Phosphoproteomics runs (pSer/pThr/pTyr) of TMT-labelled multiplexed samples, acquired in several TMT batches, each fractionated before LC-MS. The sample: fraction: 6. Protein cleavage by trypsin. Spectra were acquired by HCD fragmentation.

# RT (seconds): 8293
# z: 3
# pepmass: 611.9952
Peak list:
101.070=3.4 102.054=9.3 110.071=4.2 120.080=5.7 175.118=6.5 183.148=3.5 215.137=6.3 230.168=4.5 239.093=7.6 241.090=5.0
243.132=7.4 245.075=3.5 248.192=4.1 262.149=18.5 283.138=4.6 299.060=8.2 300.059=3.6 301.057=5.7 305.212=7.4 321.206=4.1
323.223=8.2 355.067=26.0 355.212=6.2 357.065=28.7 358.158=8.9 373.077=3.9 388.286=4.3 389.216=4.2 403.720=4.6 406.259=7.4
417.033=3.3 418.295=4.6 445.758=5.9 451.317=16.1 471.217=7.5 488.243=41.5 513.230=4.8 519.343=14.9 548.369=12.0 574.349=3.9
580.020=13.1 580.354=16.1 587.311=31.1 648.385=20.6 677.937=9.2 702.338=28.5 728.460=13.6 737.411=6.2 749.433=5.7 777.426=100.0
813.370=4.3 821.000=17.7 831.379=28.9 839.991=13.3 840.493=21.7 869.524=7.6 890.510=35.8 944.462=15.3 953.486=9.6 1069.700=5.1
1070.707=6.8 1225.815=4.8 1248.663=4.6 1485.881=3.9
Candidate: [TMTpro]-TLEEILEDVPESR
Match confidence: very high
Calculated monoisotopic mass: 1832.9692 Da
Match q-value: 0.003
Residues the ladder does not order: P10-E11
Ions assigned: 102.054 Imm-E | 175.118 y1 | 215.137 int. LE-CO | 243.132 int. LE | 245.075 int. ED | 262.149 y2 | 305.212 tag ion | 358.158 int. LED | 406.259 b1 | 471.217 y4-NH3 | 488.243 y4 | 519.343 b2 | 587.311 y5 | 648.385 b3 | 702.338 y6 | 749.433 a4 | 777.426 b4 | 813.370 y7-H2O | 831.379 y7 | 890.510 b5 | 944.462 y8